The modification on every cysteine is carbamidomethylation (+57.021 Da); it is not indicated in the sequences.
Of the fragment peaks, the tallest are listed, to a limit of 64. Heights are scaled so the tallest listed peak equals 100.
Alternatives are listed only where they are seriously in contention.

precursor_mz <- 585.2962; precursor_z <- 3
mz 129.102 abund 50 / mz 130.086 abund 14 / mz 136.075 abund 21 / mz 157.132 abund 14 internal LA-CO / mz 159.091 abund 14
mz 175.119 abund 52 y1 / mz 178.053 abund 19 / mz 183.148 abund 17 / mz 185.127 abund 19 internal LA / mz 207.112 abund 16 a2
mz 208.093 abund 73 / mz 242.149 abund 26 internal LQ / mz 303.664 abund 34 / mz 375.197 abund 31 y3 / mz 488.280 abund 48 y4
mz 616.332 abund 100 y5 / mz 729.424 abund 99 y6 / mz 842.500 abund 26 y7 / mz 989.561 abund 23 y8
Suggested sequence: FSDASEQFLLQLAER [0.99]
Molecular formula: C78H120N20O26 | Calculated mass: 1752.8683 Da | Precursor mass error: -0.9 ppm | Bond coverage: 7 of 14 | Protein: Adenylosuccinate lyase (C5615_03705, A0A2S8J3C6) | Residues whose order the peaks leave open: F1-Q7, A13-E14

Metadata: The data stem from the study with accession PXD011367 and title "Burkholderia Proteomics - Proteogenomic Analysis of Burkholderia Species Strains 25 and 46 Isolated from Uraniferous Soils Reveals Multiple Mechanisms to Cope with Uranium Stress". The analysed material came from Burkholderia sp. H5.7(2011). Conditions of this sample: strain: SRS-46; genome: SAMN08567954; material: cells; treatment: uranyl nitrate; dose: 1000 µM uranium; time: 1 day; medium: 4 M medium with 0.04% yeast extract. Enzymatic digestion was performed using trypsin. The peptides were measured on Q Exactive.